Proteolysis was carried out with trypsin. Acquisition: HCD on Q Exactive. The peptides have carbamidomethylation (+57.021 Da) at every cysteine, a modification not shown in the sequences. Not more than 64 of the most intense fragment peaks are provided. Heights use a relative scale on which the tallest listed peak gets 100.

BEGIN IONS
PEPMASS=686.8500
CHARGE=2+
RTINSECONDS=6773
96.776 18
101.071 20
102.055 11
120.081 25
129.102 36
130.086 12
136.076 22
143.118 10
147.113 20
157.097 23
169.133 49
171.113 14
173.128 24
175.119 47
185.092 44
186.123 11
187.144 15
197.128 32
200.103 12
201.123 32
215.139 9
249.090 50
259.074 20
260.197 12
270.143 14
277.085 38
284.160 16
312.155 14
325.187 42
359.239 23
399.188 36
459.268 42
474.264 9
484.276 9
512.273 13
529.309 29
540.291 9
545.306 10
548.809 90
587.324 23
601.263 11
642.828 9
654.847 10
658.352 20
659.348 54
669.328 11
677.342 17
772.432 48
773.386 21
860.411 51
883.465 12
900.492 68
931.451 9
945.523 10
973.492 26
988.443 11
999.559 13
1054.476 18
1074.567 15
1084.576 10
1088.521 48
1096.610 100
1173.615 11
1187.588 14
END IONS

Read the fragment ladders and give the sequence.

Precursor neutral mass is 1371.685 Da (m/z 686.8500, charge state 2+).

Take water plus a proton (19.018) as the start and read the y series from the C-terminus:
y1 175.119: +156.101 = R
y3 359.239: +184.120 = tentatively A + L/I, order unknown
y4 474.264: +115.025 = D
y5 545.306: +71.042 = A
y6 659.348: +114.042 = N
y7 772.432: +113.084 = L/I
y8 900.492: +128.060 = Q
y9 999.559: +99.067 = V
y10 1096.610: +97.051 = P
MH+ - last y ion: 276.08 = tentatively E + M(+15.99), order unknown

Reading the b ions from the N-terminus, with a proton (1.007) as the start:
b2 277.085: +276.078 = tentatively E + M(+15.99), order unknown
b? 601.263: +324.178 = an unread stretch

Together the steps give {276.078}PVQLNAD{184.120}R, with each open stretch written as its mass. Leu and Ile weigh the same, so both are written L.

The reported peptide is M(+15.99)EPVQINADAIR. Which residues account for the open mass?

276.078 = M(+15.99)E (calculated 276.078)
184.120 = AI (calculated 184.121)
Peptide mass: 1371.682 Da (calculated).

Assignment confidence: high, 99%
Interpreted peaks:
| m/z | ion |
|---|---|
| 101.071 | imm Q |
| 102.055 | imm E |
| 175.119 | y(1) |
| 249.090 | a(2) |
| 259.074 | b(2)-H2O |
| 277.085 | b(2) |
| 325.187 | int. PVQ |
| 359.239 | y(3) |
| 474.264 | y(4) |
| 540.291 | y(10)-NH3^2 |
| 545.306 | y(5) |
| 548.809 | y(10)^2 |
| 601.263 | b(5) |
| 654.847 | precursor-CH4SO^2 |
| 659.348 | y(6) |
| 772.432 | y(7) |
| 883.465 | y(8)-NH3 |
| 900.492 | y(8) |
| 999.559 | y(9) |
| 1096.610 | y(10) |